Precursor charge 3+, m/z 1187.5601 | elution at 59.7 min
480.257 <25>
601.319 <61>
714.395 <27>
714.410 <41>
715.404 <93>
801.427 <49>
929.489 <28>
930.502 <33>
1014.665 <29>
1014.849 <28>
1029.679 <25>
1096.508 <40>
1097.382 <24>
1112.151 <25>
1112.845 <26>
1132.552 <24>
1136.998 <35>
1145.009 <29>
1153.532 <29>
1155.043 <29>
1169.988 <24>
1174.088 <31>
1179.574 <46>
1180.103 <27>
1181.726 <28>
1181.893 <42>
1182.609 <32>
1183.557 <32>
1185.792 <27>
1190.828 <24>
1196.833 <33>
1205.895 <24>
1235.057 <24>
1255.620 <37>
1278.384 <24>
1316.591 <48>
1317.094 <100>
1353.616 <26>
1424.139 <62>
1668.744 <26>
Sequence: IIATSDISGAYYNPEGLDIDEM(ox)FAYISDPAHR
Confidence: 0.60
Precursor neutral mass: 3559.658 Da
Fragment ions:
| m/z | ion |
|---|---|
| 601.319 | b6 |
| 714.410 | b7 |
| 801.427 | b8 |
| 929.489 | b10 |
| 1096.508 | y19 2+ |
| 1145.009 | y20-NH3 2+ |
| 1153.532 | y20 2+ |
| 1181.893 | parent-NH3 3+ |
| 1235.057 | y21 2+ |
| 1255.620 | b12 |
| 1316.591 | y22 2+ |
| 1317.094 | y22 2+ M+1 |
| 1424.139 | y25 2+ |

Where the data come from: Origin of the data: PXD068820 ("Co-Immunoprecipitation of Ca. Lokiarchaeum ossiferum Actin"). Origin (species): Candidatus Lokiarchaeum ossiferum. Sample conditions: material: formaldehyde-crosslinked cell lysate; treatment: anti-Lokiactin antibody pull-down; extract: immunoprecipitation, on-bead digest. Proteins were digested with trypsin. Spectra from timsTOF HT.